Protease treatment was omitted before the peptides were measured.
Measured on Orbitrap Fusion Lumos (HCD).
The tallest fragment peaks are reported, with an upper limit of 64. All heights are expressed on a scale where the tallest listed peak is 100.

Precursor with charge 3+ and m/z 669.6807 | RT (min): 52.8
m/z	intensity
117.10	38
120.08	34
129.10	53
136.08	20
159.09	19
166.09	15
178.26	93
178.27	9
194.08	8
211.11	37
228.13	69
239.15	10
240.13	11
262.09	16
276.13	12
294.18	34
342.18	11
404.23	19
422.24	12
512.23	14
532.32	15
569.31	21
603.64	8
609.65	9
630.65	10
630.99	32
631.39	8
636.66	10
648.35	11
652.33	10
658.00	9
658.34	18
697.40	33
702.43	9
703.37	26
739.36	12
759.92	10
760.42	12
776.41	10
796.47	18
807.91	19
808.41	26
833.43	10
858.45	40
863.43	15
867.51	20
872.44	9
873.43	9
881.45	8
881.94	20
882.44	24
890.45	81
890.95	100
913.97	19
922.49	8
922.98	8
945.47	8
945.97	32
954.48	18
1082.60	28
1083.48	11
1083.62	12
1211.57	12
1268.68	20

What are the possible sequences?
VQNM[+15.9949]LHWSQAVKFQKF (confidence 99%)

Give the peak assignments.
immonium F (120.08) | immonium W (159.09) | y1 (166.09) | b2-NH3 (211.11) | b2 (228.13) | int(NM[+15.9949]) (262.09) | int(FQ) (276.13) | y2 (294.18) | b3 (342.18) | y3-H2O (404.23) | y3 (422.24) | int(NM[+15.9949]LH) (512.23) | int(KFQK) (532.32) | y4 (569.31) | precursor-CH4SO+++ (648.35) | y5 (697.40) | y11++ (703.37) | b6 (739.36) | y12++ (759.92) | y12++ isotope (760.42) | y6 (796.47) | y13++ (833.43) | y14-CH4SO++ (858.45) | y7 (867.51) | y14-H2O++ (881.45) | y14-NH3++ (881.94) | y14-NH3++ isotope (882.44) | y14++ (890.45) | y14++ isotope (890.95) | y15-H2O++ (945.47) | y15-NH3++ (945.97) | y15++ (954.48) | y9 (1082.60) | y10 (1268.68)

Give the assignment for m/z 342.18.
m/z 342.18, ion b3, the first 3 residues (VQN), charge 1+.

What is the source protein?
Lysosomal acid lipase/cholesteryl ester hydrolase (LIPA, P38571), residues 290 to 305.